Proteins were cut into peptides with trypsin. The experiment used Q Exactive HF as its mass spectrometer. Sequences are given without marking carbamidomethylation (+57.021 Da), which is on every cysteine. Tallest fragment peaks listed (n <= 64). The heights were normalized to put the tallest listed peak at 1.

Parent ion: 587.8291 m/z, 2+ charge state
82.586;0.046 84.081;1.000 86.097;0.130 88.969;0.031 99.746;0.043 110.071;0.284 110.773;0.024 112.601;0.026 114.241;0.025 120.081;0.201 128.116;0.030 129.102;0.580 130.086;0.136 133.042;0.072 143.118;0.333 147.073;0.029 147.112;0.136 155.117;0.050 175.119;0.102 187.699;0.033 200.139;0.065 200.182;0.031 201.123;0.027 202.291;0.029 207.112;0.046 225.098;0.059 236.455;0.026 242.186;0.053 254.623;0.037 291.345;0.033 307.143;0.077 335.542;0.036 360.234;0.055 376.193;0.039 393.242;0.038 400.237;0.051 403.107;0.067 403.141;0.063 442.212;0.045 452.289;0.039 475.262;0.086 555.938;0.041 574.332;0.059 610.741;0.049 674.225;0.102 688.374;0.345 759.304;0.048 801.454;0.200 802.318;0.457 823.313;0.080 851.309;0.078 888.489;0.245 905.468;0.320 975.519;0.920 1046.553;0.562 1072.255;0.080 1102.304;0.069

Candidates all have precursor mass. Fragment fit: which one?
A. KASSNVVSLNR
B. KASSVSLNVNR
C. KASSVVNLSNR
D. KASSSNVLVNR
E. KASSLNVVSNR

Answer E: KASSLNVVSNR. Matches (b and y ions) = 6 for A, 6 for B, 8 for C, 6 for D and 11 for E.

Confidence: 99%
Labelled peaks: 84.081: K-NH3 immonium | 86.097: L/I immonium | 175.119: y(1) | 200.139: b(2) | 376.193: y(3) | 400.237: b(8)^2+ | 475.262: y(4) | 574.332: y(5) | 688.374: y(6) | 801.454: y(7) | 888.489: y(8) | 975.519: y(9) | 1046.553: y(10)